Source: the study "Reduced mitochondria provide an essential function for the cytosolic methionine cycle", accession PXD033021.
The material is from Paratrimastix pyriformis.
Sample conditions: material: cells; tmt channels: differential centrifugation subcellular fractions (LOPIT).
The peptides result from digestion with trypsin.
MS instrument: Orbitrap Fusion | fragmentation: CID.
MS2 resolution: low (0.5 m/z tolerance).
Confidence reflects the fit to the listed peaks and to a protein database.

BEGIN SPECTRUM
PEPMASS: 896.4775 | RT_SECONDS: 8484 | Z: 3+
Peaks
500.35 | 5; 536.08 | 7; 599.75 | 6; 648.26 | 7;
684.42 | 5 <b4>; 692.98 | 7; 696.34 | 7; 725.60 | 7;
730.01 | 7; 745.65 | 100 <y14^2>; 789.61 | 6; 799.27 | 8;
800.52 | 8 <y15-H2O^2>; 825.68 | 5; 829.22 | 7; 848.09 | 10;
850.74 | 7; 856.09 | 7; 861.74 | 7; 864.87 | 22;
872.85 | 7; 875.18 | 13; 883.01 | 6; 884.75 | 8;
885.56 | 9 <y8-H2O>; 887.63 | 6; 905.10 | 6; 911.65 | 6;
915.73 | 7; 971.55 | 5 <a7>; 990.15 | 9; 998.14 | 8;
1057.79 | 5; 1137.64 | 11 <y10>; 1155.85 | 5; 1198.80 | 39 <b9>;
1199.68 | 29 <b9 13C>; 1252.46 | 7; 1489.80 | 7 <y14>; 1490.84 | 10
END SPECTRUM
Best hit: (+229.16)-Q(+0.98)ILVDAEAQPPSAFSSQLADITR 0.65
Neutral mass: 2686.411 Da